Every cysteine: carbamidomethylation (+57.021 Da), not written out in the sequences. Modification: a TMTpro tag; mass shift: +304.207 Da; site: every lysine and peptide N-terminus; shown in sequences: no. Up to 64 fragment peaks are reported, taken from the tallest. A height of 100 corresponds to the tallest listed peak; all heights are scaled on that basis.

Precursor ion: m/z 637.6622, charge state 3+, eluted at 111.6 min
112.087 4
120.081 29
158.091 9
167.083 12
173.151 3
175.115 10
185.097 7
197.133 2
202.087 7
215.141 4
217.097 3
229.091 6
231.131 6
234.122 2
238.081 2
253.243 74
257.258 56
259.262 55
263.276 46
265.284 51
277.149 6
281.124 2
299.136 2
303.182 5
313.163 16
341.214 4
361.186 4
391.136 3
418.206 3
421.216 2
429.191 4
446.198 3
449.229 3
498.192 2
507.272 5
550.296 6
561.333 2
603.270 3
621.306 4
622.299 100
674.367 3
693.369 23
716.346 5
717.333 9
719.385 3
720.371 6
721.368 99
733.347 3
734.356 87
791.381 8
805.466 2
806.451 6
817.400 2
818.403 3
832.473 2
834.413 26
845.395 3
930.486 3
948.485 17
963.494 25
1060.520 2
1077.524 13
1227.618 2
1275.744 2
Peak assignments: {"b_3": 622.299, "b_4": 721.368, "y_6": 734.356, "Imm-F": 120.081, "b_6": 963.494, "a_4": 693.369, "y_8": 948.485, "y_9": 1077.524, "y_6-NH3": 717.333, "y_1-NH3": 158.091, "y_6-H2O": 716.346, "b_2": 507.272, "Imm-R-NH3": 112.087, "y_7²⁺": 418.206, "int(PSN)": 299.136, "y_7-H2O": 817.400, "int(PSN-H2O)": 281.124}
Call: SDDVIELTPSNFNR, probability 99%
Modified residues: only the fixed ones
Molecular formula: C76[13C]7H132N20[15N]2O29
Theoretical neutral mass: 1909.9706 Da
Mass error: -3.1 ppm
Protein match: Protein disulfide-isomerase A6 (Pdia6, A0A8C2MCQ6)
Protein's organism: Cricetulus griseus
Precursor neutral mass: 1909.965 Da
Residues the ladder does not order: S1-D2, P9-R14

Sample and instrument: The sample originates from Cricetulus griseus. Sample details: run type: fraction series; strain: CHO-K1 GS; material: cells; extract: tryptic peptides, high pH reversed-phase fraction; fraction: fraction 2. Proteolytic enzyme: trypsin. Data acquired on timsTOF Pro.